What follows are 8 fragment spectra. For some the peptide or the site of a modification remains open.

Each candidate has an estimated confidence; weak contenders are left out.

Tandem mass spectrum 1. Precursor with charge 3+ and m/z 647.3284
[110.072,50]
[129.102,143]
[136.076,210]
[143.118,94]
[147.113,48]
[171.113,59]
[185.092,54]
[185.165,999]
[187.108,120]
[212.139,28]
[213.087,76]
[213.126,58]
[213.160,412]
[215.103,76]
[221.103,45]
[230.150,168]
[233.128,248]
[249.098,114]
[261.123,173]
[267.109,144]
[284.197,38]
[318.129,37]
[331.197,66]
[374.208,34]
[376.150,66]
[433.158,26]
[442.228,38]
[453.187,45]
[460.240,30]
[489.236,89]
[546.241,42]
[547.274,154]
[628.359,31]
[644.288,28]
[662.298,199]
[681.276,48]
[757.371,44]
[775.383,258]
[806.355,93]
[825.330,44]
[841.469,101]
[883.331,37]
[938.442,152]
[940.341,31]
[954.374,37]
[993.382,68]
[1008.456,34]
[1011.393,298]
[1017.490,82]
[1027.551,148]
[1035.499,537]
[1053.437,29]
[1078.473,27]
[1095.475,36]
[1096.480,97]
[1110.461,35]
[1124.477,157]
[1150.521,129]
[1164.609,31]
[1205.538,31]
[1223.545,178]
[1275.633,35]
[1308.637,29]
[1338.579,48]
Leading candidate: none found
Neutral mass: 1938.963 Da

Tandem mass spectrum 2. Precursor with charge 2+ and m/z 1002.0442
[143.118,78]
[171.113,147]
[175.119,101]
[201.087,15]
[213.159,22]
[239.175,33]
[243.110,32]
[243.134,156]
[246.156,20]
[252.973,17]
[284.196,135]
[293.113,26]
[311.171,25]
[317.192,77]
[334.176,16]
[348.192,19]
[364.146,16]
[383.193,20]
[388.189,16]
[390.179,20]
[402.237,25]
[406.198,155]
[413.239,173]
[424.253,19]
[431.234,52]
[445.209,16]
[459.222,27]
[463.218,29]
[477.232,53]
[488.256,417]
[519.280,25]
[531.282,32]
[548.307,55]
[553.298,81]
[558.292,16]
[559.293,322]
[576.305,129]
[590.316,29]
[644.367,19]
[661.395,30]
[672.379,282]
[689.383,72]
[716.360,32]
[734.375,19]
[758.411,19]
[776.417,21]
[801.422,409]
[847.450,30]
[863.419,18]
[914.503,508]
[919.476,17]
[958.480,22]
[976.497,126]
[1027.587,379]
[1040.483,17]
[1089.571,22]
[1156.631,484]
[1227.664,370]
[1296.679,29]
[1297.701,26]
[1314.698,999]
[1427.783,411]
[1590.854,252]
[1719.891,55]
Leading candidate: not identified
Neutral mass: 2002.074 Da

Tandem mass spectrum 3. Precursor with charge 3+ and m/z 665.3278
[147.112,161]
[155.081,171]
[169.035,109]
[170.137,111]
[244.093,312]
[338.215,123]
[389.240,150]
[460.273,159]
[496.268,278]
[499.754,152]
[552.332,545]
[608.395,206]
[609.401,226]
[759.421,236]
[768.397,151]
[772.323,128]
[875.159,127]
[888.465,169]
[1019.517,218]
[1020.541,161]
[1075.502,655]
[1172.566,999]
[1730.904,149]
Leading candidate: unidentified
Neutral mass: 1992.962 Da

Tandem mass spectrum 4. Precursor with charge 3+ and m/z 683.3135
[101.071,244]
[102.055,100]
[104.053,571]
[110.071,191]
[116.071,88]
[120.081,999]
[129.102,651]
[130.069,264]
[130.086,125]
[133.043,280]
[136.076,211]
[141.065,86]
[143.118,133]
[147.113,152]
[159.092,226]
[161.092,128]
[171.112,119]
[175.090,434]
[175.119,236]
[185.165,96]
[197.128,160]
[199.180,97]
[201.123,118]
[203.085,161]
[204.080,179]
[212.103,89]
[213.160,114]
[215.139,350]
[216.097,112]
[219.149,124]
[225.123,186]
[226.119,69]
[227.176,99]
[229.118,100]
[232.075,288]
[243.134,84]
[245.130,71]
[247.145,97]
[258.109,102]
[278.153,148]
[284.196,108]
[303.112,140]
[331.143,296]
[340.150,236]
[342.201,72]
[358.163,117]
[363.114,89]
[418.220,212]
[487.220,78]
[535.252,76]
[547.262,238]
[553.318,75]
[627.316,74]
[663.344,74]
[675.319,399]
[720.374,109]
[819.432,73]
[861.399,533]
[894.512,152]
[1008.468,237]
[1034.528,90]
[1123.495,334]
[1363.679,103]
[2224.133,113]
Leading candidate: not identified
Neutral mass: 2046.919 Da

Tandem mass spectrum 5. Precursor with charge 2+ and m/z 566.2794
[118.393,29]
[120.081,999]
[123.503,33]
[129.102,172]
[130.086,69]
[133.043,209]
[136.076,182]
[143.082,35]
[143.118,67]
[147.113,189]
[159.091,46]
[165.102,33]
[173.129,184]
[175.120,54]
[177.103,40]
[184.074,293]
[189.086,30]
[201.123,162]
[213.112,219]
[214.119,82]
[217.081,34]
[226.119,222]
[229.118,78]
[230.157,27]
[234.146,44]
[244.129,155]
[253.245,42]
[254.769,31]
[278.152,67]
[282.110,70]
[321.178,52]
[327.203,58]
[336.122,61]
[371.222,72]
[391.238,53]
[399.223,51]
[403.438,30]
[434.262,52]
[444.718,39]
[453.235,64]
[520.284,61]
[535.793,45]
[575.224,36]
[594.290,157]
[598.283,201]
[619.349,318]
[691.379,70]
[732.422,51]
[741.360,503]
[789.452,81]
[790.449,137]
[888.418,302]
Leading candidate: RSFFC[+57.0215]RMK
Confidence: good, 85%
Mods: carbamidomethylation on C5
Share of listed intensity explained: 43%
Neutral mass: 1130.544 Da
Residues whose order the peaks leave open: R1-S2
Fragment annotation: 147.11 -> y1 | 278.15 -> y2 | 434.26 -> y3 | 594.29 -> y4 | 741.36 -> y5 | 888.42 -> y6 | 444.72 -> y6^2+ | 129.10 -> y1-18 | 130.09 -> y1-17 | 120.08 -> imm(F) | 133.04 -> imm(C(cam))

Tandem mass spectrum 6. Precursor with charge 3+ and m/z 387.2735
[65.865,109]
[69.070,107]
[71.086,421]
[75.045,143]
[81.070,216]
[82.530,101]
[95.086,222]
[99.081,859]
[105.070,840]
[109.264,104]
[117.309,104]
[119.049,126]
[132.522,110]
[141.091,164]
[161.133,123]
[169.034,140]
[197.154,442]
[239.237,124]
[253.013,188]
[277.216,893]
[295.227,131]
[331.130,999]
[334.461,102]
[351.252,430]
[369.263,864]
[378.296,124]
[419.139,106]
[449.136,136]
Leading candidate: no reliable match
Neutral mass: 1158.799 Da

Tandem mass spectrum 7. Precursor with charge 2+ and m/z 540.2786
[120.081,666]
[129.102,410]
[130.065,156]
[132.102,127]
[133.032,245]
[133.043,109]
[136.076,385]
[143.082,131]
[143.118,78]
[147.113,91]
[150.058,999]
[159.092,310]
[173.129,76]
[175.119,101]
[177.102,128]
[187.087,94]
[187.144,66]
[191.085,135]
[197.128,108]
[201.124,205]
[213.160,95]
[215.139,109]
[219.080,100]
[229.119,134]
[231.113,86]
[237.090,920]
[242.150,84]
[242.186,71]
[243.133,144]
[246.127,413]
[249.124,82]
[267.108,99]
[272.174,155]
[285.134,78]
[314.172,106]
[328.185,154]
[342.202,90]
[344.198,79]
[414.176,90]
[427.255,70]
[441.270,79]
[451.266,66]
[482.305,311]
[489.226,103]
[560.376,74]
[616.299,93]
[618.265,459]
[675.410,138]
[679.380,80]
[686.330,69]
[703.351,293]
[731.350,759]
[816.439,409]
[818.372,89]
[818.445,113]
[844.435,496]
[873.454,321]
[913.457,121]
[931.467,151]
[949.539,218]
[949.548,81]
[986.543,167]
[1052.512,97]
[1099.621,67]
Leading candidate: no peptide assigned
Neutral mass: 1078.543 Da

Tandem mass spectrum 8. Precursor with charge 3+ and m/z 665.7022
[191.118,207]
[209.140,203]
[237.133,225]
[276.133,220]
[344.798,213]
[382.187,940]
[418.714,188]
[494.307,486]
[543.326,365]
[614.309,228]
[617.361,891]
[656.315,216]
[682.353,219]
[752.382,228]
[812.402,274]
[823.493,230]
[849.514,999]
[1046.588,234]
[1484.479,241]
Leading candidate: AFGVIGGYIAGTASLIDTIR
Confidence: tentative, 60%
Neutral mass: 1994.085 Da
Fragment annotation: 617.36 -> y5 | 1046.59 -> y10 | 276.13 -> b3 | 191.12 -> a2

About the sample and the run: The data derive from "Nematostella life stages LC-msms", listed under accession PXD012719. Taxonomy: Nematostella vectensis. Eggs dejellied with cysteine; lysis in 8 M urea/ammonium bicarbonate, DTT/iodoacetamide, trypsin digestion, C18 StageTip desalting; nanoUHPLC 180-min gradient on 50 cm PepMap C18, Q Exactive Plus, data-dependent top-15 HCD. Protease used: trypsin. Fragments with a clear isotope pattern were recalculated as singly charged ions.